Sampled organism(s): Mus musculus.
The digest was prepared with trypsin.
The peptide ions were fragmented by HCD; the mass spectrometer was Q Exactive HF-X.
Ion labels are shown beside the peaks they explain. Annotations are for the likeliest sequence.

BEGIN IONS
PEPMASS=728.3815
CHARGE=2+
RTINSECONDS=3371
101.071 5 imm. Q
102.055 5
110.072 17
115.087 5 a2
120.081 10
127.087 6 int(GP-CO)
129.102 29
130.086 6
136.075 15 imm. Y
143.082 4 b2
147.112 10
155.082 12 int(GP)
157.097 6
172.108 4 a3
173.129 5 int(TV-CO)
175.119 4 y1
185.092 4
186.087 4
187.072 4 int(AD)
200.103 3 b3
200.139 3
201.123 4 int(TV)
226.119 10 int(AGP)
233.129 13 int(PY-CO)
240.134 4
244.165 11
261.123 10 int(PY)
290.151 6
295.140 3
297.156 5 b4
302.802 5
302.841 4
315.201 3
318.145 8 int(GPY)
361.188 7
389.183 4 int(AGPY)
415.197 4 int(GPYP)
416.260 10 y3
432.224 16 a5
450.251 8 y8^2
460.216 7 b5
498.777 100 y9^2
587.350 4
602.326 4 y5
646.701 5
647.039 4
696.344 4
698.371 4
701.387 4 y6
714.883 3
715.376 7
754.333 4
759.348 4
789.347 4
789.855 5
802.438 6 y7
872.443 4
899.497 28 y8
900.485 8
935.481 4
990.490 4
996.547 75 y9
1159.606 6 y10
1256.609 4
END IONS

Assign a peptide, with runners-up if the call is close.
AAGPYPPTVADLQR
P(correct): 0.99

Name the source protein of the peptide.
Mediator of RNA polymerase II transcription subunit 13-like (Med13l, Q6JPI3), residues 845 to 858.

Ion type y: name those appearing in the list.
y1, y3, y5, y6, y7, y8, y9 and y10.

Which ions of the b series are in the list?
b2, b3, b4 and b5.

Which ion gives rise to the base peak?
The ion at m/z 498.777 is y9^2, corresponding to the last 9 residues (PPTVADLQR), charge 2+.